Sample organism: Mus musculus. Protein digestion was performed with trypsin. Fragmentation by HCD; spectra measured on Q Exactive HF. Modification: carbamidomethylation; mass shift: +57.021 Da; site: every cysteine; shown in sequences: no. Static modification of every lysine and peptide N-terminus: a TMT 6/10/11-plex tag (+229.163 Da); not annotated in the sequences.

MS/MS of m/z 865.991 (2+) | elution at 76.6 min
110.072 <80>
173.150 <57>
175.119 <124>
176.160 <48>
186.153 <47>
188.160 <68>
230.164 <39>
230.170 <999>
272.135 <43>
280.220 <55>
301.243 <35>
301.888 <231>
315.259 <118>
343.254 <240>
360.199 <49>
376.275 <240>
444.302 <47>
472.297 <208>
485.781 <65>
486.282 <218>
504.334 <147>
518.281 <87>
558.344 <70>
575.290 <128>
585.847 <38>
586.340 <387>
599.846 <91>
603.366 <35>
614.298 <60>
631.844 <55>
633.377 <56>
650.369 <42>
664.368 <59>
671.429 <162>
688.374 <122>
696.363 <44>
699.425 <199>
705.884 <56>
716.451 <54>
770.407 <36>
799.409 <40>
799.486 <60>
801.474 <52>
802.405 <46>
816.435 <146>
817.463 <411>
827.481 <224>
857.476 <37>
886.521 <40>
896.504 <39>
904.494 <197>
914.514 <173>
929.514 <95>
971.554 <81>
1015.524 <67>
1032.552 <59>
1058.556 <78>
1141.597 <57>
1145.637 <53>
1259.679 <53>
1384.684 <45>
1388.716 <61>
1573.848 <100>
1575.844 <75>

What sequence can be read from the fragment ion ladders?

With a charge of 2+, the precursor at m/z 865.991 amounts to 1729.967 Da as a neutral molecule.

Here is the y series, read from the C-terminus and starting from water plus a proton (19.018):
y1 376.275: +357.257 = K(+229.16)
y2 504.334: +128.059 = Q
y3 633.377: +129.043 = E
y5 817.463: +184.086 = possibly P + S (order not shown)
y6 904.494: +87.031 = S
y7 1032.552: +128.058 = Q
y8 1145.637: +113.085 = L/I
y9 1259.679: +114.042 = N
y10 1388.716: +129.037 = E
Last y -> MH+ (whole peptide): 342.26 = L/I with the terminal +229.16

b-ion ladder, read starting at the N-terminus, from a single proton (1.007):
b1 343.254: +342.247 = L/I with the terminal +229.16
b2 472.297: +129.043 = E
b3 586.340: +114.043 = N
b4 699.425: +113.085 = L/I
b5 827.481: +128.056 = Q
b6 914.514: +87.033 = S

Putting the steps together: LENLQS(184.086 Da)EQK. This is not a full sequence. Each L may be isoleucine.

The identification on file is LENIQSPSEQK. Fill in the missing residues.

Gap 184.086 -> PS (184.085)
Whole peptide: calculated 1729.962 Da, measured 1729.967.

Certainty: 99%
Peak identities: [(376.275, "y1+ +K"), (504.334, "y2+ +Q"), (633.377, "y3+ +E"), (817.463, "y5+ +PS"), (904.494, "y6+ +S"), (1032.552, "y7+ +Q"), (1145.637, "y8+ +I"), (1259.679, "y9+ +N"), (1388.716, "y10+ +E"), (343.254, "b1+ +L"), (472.297, "b2+ +E"), (586.340, "b3+ +N"), (699.425, "b4+ +I"), (827.481, "b5+ +Q"), (914.514, "b6+ +S"), (1015.524, "y7-NH3+"), (896.504, "b6-H2O+"), (315.259, "a1+"), (444.302, "a2+"), (558.344, "a3+"), (671.429, "a4+"), (799.486, "a5+"), (886.521, "a6+"), (857.476, "prec-NH3++"), (230.170, "cleaved tag")]